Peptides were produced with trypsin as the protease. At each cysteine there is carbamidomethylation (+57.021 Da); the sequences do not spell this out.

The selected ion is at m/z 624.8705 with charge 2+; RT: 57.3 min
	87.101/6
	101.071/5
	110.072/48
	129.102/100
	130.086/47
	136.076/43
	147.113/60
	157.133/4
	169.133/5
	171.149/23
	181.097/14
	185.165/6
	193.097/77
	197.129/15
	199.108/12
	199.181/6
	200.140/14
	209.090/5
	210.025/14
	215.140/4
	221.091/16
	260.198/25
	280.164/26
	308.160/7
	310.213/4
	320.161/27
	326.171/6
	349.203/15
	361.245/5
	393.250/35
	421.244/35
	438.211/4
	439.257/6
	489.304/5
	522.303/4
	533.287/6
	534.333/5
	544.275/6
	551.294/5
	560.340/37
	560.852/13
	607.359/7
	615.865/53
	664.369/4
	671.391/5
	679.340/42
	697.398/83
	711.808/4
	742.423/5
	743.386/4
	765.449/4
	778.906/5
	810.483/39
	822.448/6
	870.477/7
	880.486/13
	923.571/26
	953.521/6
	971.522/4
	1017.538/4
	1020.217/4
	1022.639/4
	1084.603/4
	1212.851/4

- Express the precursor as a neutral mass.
  It comes to 1247.726 Da, via (m/z − 1.00728) × 2.

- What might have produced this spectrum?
  EPVLIHAQTLK
ID confidence: 0.99

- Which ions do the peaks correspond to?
  y1-H2O 129.102, y6 697.398, y1 147.113, precursor-H2O^2+ 615.865, H immonium 110.072, y1-NH3 130.086, y7 810.483, y5 560.340, b4-H2O 421.244, y8 923.571, y2 260.198, int PV 197.129, y6^2+ 349.203, a2 199.108, b3-H2O 308.160, b8-H2O 870.477, b4 439.257, b3 326.171, b7-H2O 742.423, b6-H2O 671.391, b5-H2O 534.333, int PV-CO 169.133, b2-H2O 209.090, y4 489.304, Q immonium 101.071, y3 361.245, b9-H2O 971.522, int TL 215.140, int PVL 310.213, b10-H2O 1084.603, int HAQT 438.211, y9 1022.639

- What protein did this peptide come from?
  1-deoxy-D-xylulose-5-phosphate synthase (dxs, O25121, Helicobacter pylori), residues 264 to 274.